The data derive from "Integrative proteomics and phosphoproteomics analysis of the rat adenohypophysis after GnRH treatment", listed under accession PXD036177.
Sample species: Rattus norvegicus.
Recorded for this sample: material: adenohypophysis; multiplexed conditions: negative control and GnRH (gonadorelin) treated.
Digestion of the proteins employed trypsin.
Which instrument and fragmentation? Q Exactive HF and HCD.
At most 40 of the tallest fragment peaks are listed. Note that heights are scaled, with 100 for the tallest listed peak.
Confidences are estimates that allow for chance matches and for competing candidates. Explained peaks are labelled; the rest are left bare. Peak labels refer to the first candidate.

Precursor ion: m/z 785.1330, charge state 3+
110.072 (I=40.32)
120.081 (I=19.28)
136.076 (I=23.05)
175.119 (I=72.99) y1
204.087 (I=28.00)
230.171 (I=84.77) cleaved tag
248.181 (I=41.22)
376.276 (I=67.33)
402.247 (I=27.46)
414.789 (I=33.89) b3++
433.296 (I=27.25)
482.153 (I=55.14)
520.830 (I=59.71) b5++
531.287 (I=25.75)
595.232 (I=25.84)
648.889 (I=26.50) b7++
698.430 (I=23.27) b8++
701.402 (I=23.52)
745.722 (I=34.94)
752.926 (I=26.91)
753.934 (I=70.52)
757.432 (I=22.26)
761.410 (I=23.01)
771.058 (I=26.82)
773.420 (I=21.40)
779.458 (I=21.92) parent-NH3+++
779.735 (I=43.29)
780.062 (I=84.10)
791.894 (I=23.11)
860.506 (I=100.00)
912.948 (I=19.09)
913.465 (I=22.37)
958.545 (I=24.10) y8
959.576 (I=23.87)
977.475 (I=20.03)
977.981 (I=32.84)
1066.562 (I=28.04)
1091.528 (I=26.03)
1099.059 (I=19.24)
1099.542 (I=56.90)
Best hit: (+229.16)-K(+229.16)LQPDQQVVINC(+57.02)AIIR - strong, 90%
PTMs: a TMT 6/10/11-plex tag on the N-terminus, a TMT 6/10/11-plex tag on K1 and carbamidomethylation on C12
Chemical formula: C98[13C]8H183N27[15N]2O28S
Matched intensity: 24%
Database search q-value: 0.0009
Source protein: Vasodilator-stimulated phosphoprotein (Vasp, F7EWC1)
Neutral mass: 2352.377 Da
Stretches of unproven order: K1-Q3, P4-D5, V9-I15